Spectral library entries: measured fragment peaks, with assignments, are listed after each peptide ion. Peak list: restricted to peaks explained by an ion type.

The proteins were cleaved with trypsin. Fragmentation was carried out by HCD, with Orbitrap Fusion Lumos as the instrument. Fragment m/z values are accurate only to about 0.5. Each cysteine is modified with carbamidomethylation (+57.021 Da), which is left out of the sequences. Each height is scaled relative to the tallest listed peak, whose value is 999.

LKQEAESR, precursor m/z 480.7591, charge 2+
175.15; 33 = y1+
225.20; 23 = b2-NH3+
242.27; 126 = b2+
262.16; 105 = y2+
370.25; 103 = b3+
391.13; 36 = y3+
424.34; 316 = y7++
462.32; 164 = y4+
471.93; 111 = p-H2O++
499.28; 25 = b4+
591.32; 289 = y5+
592.34; 108 = y5+ M+1
701.42; 100 = y6-H2O+
702.36; 161 = y6-NH3+
703.29; 68 = y6-NH3+ M+1
719.41; 999 = y6+
720.38; 320 = y6+ M+1
847.50; 41 = y7+
848.36; 20 = y7+ M+1
How sure: high

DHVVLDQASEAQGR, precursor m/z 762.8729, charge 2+
423.98; 33 = y8++
679.82; 81 = b6+
705.60; 33 = y13++
718.73; 188 = y7+
719.79; 86 = y7+ M+1
807.72; 42 = b7+
828.63; 36 = y8-H2O+
829.69; 130 = y8-NH3+
830.73; 39 = y8-NH3+ M+1
846.75; 523 = y8+
847.78; 182 = y8+ M+1
878.69; 38 = b8+
944.62; 40 = y9-NH3+
961.76; 713 = y9+
962.73; 304 = y9+ M+1
1056.74; 24 = y10-H2O+
1057.75; 45 = y10-NH3+
1074.84; 913 = y10+
1075.74; 544 = y10+ M+1
1155.76; 31 = y11-H2O+
1156.75; 52 = y11-NH3+
1173.86; 999 = y11+
1174.70; 690 = y11+ M+1
1272.79; 623 = y12+
1273.68; 417 = y12+ M+1
How sure: high